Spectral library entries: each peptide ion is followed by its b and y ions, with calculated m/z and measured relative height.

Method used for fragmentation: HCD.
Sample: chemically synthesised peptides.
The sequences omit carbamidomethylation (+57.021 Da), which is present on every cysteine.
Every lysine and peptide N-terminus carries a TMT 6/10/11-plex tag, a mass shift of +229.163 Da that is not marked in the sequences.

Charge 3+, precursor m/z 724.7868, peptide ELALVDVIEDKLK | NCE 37
359.213 (Intensität 37) "b1", 376.276 (Intensität 29) "y1", 423.812 (Intensität 100) "y3²⁺", 472.297 (Intensität 24) "b2", 481.326 (Intensität 22) "y4²⁺",
489.360 (Intensität 14) "y2", 543.334 (Intensität 36) "b3", 545.847 (Intensität 13) "y5²⁺", 602.389 (Intensität 10) "y6²⁺", 651.924 (Intensität 49) "y7²⁺",
656.418 (Intensität 31) "b4", 709.437 (Intensität 16) "y8²⁺", 755.486 (Intensität 16) "b5", 758.971 (Intensität 14) "y9²⁺", 815.513 (Intensität 11) "y10²⁺",
842.500 (Intensität 9) "b11²⁺", 846.618 (Intensität 7) "y3", 851.032 (Intensität 12) "y11²⁺", 870.513 (Intensität 38) "b6", 899.042 (Intensität 6) "b12²⁺",
907.574 (Intensität 11) "y12²⁺", 961.645 (Intensität 6) "y4", 969.582 (Intensität 10) "b7", 1082.666 (Intensität 4) "b8", 1090.687 (Intensität 8) "y5",
1203.771 (Intensität 5) "y6", 1211.708 (Intensität 2) "b9", 1302.840 (Intensität 1) "y7", 1326.735 (Intensität 7) "b10", 1417.867 (Intensität 3) "y8",
1516.935 (Intensität 1) "y9"

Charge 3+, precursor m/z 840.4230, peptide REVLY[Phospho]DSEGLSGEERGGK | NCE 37
323.714 (Intensität 25) "y4²⁺", 376.276 (Intensität 20) "y1", 386.271 (Intensität 34) "b1", 388.235 (Intensität 43) "y5²⁺", 433.297 (Intensität 11) "y2",
452.756 (Intensität 5) "y6²⁺", 481.267 (Intensität 16) "y7²⁺", 490.319 (Intensität 38) "y3", 515.314 (Intensität 16) "b2", 524.783 (Intensität 13) "y8²⁺",
543.265 (Intensität 15) "b6²⁺", 581.325 (Intensität 7) "y9²⁺", 609.836 (Intensität 53) "y10²⁺", 614.382 (Intensität 17) "b3", 651.302 (Intensität 6) "b8²⁺",
674.357 (Intensität 7) "y11²⁺", 679.813 (Intensität 15) "b9²⁺", 717.873 (Intensität 100) "y12²⁺", 727.466 (Intensität 4) "b4", 775.386 (Intensität 5) "y13²⁺",
953.443 (Intensität 11) "y15²⁺", 1002.977 (Intensität 10) "y16²⁺", 1067.499 (Intensität 11) "y17²⁺", 1085.523 (Intensität 30) "b6", 1172.555 (Intensität 9) "b7",
1301.598 (Intensität 5) "b8", 1434.739 (Intensität 5) "y12"

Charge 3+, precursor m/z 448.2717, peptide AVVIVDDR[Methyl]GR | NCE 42
175.119 (Intensität 15) "y1", 201.632 (Intensität 45) "y3²⁺", 232.140 (Intensität 21) "y2", 259.146 (Intensität 100) "y4²⁺", 301.207 (Intensität 48) "b1",
316.659 (Intensität 4) "y5²⁺", 366.193 (Intensität 2) "y6²⁺", 400.276 (Intensität 89) "b2", 402.257 (Intensität 8) "y3", 422.735 (Intensität 3) "y7²⁺",
472.270 (Intensität 5) "y8²⁺", 499.344 (Intensität 76) "b3", 517.284 (Intensität 3) "y4", 521.804 (Intensität 4) "y9²⁺", 612.428 (Intensität 15) "b4",
632.311 (Intensität 2) "y5", 826.524 (Intensität 3) "b6", 844.464 (Intensität 2) "y7"

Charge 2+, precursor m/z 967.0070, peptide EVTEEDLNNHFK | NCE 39
359.213 (Intensität 100) "b1", 376.276 (Intensität 71) "y1", 458.281 (Intensität 51) "b2", 523.344 (Intensität 81) "y2", 559.329 (Intensität 27) "b3",
660.403 (Intensität 47) "y3", 688.371 (Intensität 27) "b4", 774.446 (Intensität 19) "y4", 817.414 (Intensität 21) "b5", 888.489 (Intensität 17) "y5",
932.441 (Intensität 87) "b6", 1001.573 (Intensität 25) "y6", 1045.525 (Intensität 19) "b7", 1116.600 (Intensität 5) "y7", 1159.568 (Intensität 26) "b8",
1245.642 (Intensität 15) "y8", 1273.611 (Intensität 27) "b9", 1374.685 (Intensität 7) "y9", 1475.733 (Intensität 6) "y10", 1574.801 (Intensität 8) "y11"

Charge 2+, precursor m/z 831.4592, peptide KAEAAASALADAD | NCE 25
205.082 (Intensität 3) "y2", 320.109 (Intensität 2) "y3", 391.146 (Intensität 3) "y4", 500.813 (Intensität 8) "b6²⁺", 504.230 (Intensität 2) "y5",
544.329 (Intensität 15) "b7²⁺", 575.267 (Intensität 1) "y6", 579.848 (Intensität 48) "b8²⁺", 587.428 (Intensität 2) "b1", 636.390 (Intensität 57) "b9²⁺",
662.299 (Intensität 1) "y7", 671.908 (Intensität 41) "b10²⁺", 729.422 (Intensität 100) "b11²⁺", 764.940 (Intensität 35) "b12²⁺", 787.508 (Intensität 4) "b3",
858.545 (Intensität 2) "b4", 929.582 (Intensität 4) "b5", 1000.619 (Intensität 4) "b6", 1087.651 (Intensität 4) "b7", 1158.688 (Intensität 5) "b8",
1271.772 (Intensität 5) "b9", 1342.809 (Intensität 1) "b10"

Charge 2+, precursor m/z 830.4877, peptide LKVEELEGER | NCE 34
175.119 (Intensität 100) "y1", 343.254 (Intensität 14) "b1", 361.183 (Intensität 93) "y3", 529.337 (Intensität 38) "b5²⁺", 603.310 (Intensität 47) "y5",
650.400 (Intensität 43) "b7²⁺", 659.364 (Intensität 16) "y9²⁺", 700.512 (Intensität 14) "b2", 732.352 (Intensität 42) "y6", 743.432 (Intensität 34) "b9²⁺",
928.623 (Intensität 33) "b4", 960.463 (Intensität 18) "y8", 1057.666 (Intensität 46) "b5", 1170.750 (Intensität 14) "b6", 1299.792 (Intensität 56) "b7",
1317.721 (Intensität 17) "y9", 1485.856 (Intensität 40) "b9"

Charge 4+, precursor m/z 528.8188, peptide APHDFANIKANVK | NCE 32
268.163 (Intensität 26) "b3²⁺", 301.207 (Intensität 8) "b1", 325.677 (Intensität 100) "b4²⁺", 376.276 (Intensität 16) "y1", 398.260 (Intensität 11) "b2",
399.211 (Intensität 40) "b5²⁺", 434.729 (Intensität 26) "b6²⁺", 475.344 (Intensität 8) "y2", 484.950 (Intensität 17) "b9³⁺", 491.751 (Intensität 25) "b7²⁺",
508.629 (Intensität 8) "b10³⁺", 509.345 (Intensität 38) "y5²⁺", 535.319 (Intensität 9) "b3", 546.644 (Intensität 5) "b11³⁺", 548.293 (Intensität 7) "b8²⁺",
565.887 (Intensität 18) "y6²⁺", 579.666 (Intensität 4) "b12³⁺", 589.387 (Intensität 10) "y3", 604.689 (Intensität 1) "y12³⁺", 622.908 (Intensität 52) "y7²⁺",
658.427 (Intensität 46) "y8²⁺", 660.424 (Intensität 12) "y4", 731.961 (Intensität 26) "y9²⁺", 789.474 (Intensität 17) "y10²⁺", 868.451 (Intensität 2) "b6",
982.494 (Intensität 1) "b7"

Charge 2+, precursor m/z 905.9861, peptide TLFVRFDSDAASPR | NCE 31
175.119 (Intensität 11) "y1", 272.172 (Intensität 10) "y2", 331.218 (Intensität 8) "b1", 359.204 (Intensität 4) "y3", 430.241 (Intensität 4) "y4",
444.302 (Intensität 6) "b2", 501.278 (Intensität 100) "y5", 554.821 (Intensität 5) "b7²⁺", 591.370 (Intensität 8) "b3", 616.305 (Intensität 2) "y6",
655.851 (Intensität 11) "b9²⁺", 684.339 (Intensität 2) "y12²⁺", 690.439 (Intensität 5) "b4", 691.369 (Intensität 1) "b10²⁺", 703.337 (Intensität 43) "y7",
726.888 (Intensität 4) "b11²⁺", 740.881 (Intensität 3) "y13²⁺", 770.404 (Intensität 12) "b12²⁺", 818.364 (Intensität 3) "y8", 846.540 (Intensität 4) "b5",
965.432 (Intensität 5) "y9", 1108.635 (Intensität 25) "b7", 1220.602 (Intensität 2) "y11", 1310.694 (Intensität 35) "b9", 1539.800 (Intensität 3) "b12",
1636.853 (Intensität 2) "b13"

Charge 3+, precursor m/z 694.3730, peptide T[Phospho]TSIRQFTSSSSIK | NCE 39
376.276 (Intensität 100) "y1", 411.184 (Intensität 12) "b1", 434.728 (Intensität 9) "b5²⁺", 489.360 (Intensität 27) "y2", 572.292 (Intensität 3) "b7²⁺",
576.392 (Intensität 30) "y3", 599.264 (Intensität 4) "b3", 663.424 (Intensität 24) "y4", 685.385 (Intensität 12) "y10²⁺", 741.927 (Intensität 8) "y11²⁺",
750.456 (Intensität 17) "y5", 785.444 (Intensität 12) "y12²⁺", 835.967 (Intensität 21) "y13²⁺", 837.488 (Intensität 25) "y6", 938.536 (Intensität 14) "y7",
1085.604 (Intensität 9) "y8", 1213.663 (Intensität 7) "y9"

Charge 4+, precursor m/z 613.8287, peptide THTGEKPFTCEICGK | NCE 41
217.152 (Intensität 1) "y2²⁺", 234.642 (Intensität 5) "b2²⁺", 285.166 (Intensität 6) "b3²⁺", 297.168 (Intensität 9) "y3²⁺", 313.677 (Intensität 5) "b4²⁺",
331.218 (Intensität 13) "b1", 371.554 (Intensität 25) "b6³⁺", 376.276 (Intensität 20) "y1", 378.198 (Intensität 10) "b5²⁺", 403.905 (Intensität 8) "b7³⁺",
433.297 (Intensität 66) "y2", 452.927 (Intensität 7) "b8³⁺", 468.277 (Intensität 18) "b2", 486.610 (Intensität 3) "b9³⁺", 539.953 (Intensität 1) "b10³⁺",
556.827 (Intensität 79) "b6²⁺", 569.324 (Intensität 4) "b3", 593.328 (Intensität 100) "y3", 605.353 (Intensität 4) "b7²⁺", 626.346 (Intensität 3) "b4",
678.887 (Intensität 14) "b8²⁺", 706.412 (Intensität 19) "y4", 729.411 (Intensität 10) "b9²⁺", 755.389 (Intensität 13) "b5", 809.427 (Intensität 7) "b10²⁺",
835.455 (Intensität 5) "y5", 873.948 (Intensität 12) "b11²⁺", 995.485 (Intensität 2) "y6", 1112.646 (Intensität 1) "b6"

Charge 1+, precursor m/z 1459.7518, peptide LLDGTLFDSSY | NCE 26
343.254 (Intensität 11) "b1", 456.338 (Intensität 15) "b2", 571.365 (Intensität 88) "b3", 618.241 (Intensität 1) "y5", 628.387 (Intensität 7) "b4",
729.434 (Intensität 27) "b5", 842.518 (Intensität 42) "b6", 989.587 (Intensität 38) "b7", 1004.421 (Intensität 1) "y9", 1104.614 (Intensität 100) "b8",
1117.505 (Intensität 5) "y10", 1191.646 (Intensität 26) "b9", 1278.678 (Intensität 24) "b10"